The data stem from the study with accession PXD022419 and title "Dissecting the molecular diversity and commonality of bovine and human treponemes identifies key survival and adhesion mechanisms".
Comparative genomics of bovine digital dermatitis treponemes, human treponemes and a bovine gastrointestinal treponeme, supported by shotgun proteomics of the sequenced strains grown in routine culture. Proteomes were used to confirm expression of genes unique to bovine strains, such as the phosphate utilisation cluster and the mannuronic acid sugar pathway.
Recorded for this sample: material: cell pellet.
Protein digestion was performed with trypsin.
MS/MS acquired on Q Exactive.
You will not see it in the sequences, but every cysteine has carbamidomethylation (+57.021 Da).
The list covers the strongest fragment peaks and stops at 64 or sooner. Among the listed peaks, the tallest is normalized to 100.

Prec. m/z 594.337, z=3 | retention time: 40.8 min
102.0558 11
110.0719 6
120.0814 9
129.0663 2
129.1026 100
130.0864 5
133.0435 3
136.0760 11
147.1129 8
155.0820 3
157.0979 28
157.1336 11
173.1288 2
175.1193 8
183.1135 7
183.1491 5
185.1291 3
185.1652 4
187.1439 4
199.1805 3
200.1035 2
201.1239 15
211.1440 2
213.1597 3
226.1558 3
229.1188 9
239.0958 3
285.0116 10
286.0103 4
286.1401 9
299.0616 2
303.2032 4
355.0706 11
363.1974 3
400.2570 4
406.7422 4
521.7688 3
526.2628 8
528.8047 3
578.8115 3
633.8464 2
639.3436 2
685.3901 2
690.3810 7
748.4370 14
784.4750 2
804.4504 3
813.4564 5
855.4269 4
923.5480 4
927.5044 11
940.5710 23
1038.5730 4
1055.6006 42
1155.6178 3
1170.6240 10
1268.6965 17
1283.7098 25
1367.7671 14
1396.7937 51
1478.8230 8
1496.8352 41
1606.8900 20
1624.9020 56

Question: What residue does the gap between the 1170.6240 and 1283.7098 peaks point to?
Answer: Peak-to-peak difference 113.0858; matches leucine or isoleucine (L/I), residue mass 113.0841.

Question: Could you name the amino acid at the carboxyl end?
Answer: Lysine, K.

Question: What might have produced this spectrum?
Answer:
#1 GVEVLLDDRVERPGVK (prob. 99%)

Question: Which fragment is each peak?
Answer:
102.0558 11 imm. E
110.0719 6 unknown
120.0814 9 unknown
129.0663 2 unknown
129.1026 100 a2
130.0864 5 y1-NH3
133.0435 3 unknown
136.0760 11 unknown
147.1129 8 y1
155.0820 3 int. PG
157.0979 28 b2
157.1336 11 unknown
173.1288 2 unknown
175.1193 8 unknown
183.1135 7 unknown
183.1491 5 unknown
185.1291 3 unknown
185.1652 4 int. VL-CO
187.1439 4 unknown
199.1805 3 unknown
200.1035 2 unknown
201.1239 15 int. VE-CO
211.1440 2 unknown
213.1597 3 int. VL
226.1558 3 unknown
229.1188 9 int. VE
239.0958 3 unknown
285.0116 10 unknown
286.0103 4 unknown
286.1401 9 b3
299.0616 2 unknown
303.2032 4 y3
355.0706 11 unknown
363.1974 3 unknown
400.2570 4 y4
406.7422 4 unknown
521.7688 3 unknown
526.2628 8 unknown
528.8047 3 unknown
578.8115 3 unknown
633.8464 2 y11-NH3 2+
639.3436 2 unknown
685.3901 2 unknown
690.3810 7 y12-NH3 2+
748.4370 14 y13 2+
784.4750 2 y7
804.4504 3 y14-NH3 2+
813.4564 5 unknown
855.4269 4 unknown
923.5480 4 y8-NH3
927.5044 11 unknown
940.5710 23 y8
1038.5730 4 y9-NH3
1055.6006 42 y9
1155.6178 3 unknown
1170.6240 10 y10
1268.6965 17 unknown
1283.7098 25 y11
1367.7671 14 unknown
1396.7937 51 y12
1478.8230 8 unknown
1496.8352 41 unknown
1606.8900 20 y14-H2O
1624.9020 56 y14
Probably co-isolated: QKLNLETTSELYSTR (3+), giving 175.1193 [y1], 363.1974 [y3], 526.2628 [y4], 639.3436 [y5], 855.4269 [y7]